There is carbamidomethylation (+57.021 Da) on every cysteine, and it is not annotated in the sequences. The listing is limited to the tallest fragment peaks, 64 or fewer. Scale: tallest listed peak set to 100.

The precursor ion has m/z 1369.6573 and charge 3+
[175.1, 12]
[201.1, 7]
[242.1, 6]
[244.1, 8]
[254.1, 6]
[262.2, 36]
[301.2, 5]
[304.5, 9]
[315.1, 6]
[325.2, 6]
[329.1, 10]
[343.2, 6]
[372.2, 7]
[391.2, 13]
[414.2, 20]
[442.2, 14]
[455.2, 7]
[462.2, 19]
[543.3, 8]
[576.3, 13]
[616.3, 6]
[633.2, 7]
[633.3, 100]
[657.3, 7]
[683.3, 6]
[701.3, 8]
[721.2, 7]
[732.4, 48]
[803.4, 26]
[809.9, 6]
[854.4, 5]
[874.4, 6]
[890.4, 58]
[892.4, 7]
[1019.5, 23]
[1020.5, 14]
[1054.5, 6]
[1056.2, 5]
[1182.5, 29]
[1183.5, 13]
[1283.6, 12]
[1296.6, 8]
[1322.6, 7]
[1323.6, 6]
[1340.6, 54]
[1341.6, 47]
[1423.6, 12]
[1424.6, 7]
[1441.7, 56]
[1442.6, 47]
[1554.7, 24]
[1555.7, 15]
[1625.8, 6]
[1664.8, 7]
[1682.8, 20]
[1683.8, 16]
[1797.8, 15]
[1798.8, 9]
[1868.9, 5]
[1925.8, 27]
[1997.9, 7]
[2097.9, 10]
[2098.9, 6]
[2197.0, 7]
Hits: not identified
Neutral mass: 4105.950 Da

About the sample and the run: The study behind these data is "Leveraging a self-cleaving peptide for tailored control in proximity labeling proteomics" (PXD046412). The sample is from Homo sapiens. Protease for the digest: trypsin. Instrument = Q Exactive HF. Expect fragment mass errors of up to 0.5 m/z.